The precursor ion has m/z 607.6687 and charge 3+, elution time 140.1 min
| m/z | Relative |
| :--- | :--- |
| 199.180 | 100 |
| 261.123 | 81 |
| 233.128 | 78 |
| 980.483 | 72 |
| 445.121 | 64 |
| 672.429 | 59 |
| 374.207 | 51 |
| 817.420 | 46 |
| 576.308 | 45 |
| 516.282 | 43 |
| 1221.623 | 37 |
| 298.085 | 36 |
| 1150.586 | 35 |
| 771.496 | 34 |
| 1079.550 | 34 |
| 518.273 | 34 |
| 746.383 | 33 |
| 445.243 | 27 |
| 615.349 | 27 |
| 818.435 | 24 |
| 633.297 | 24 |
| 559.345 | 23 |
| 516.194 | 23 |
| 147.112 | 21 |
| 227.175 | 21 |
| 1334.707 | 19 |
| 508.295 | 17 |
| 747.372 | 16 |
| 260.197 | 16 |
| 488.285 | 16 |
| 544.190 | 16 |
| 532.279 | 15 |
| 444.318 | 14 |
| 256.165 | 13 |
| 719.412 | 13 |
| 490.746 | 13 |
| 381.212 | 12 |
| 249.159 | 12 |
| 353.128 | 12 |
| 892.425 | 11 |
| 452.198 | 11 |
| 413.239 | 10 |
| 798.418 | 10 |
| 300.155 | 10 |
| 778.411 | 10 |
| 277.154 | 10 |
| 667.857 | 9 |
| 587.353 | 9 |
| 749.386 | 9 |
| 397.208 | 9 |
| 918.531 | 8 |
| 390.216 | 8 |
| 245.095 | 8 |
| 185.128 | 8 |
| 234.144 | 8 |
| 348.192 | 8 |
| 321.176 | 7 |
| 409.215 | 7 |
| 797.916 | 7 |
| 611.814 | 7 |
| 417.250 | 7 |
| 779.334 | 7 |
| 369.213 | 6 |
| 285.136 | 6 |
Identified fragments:
a2+: 199.180
y8+: 980.483
int. LPY: 374.207
y7+: 817.420
int. PYLAA: 516.282
y11+: 1221.623
y10+: 1150.586
y9+: 1079.550
y4+: 518.273
y6+: 746.383
int. PYLA: 445.243
int. PYLAAV: 615.349
y5+: 633.297
y1+: 147.112
b2+: 227.175
y12+: 1334.707
y14+++: 532.279
int. LAA: 256.165
y8++: 490.746
y3+: 381.212
y14++ isotope: 798.418
int. ALD: 300.155
y12++: 667.857
y13++: 749.386
y2+: 234.144
int. YLA: 348.192
y7++: 409.215
y14++: 797.916
Best candidate: LLPYLAAVYALDHFSK (prob. 99%)
Molecular formula: C89H133N19O22
Matched intensity: 50%
Cleavages seen: 14 of 15
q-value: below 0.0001
Protein's organism: Homo sapiens
Residues the ladder does not order: none

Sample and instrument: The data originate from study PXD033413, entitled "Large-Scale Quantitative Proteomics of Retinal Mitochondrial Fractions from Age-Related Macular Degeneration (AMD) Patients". The material is from Homo sapiens. Sample details: material: retinal pigment epithelium, organelle-enriched fraction; clinical group: early AMD (Minnesota Grading System stage 2). Proteins were proteolysed with trypsin. Acquired on Orbitrap Fusion Lumos.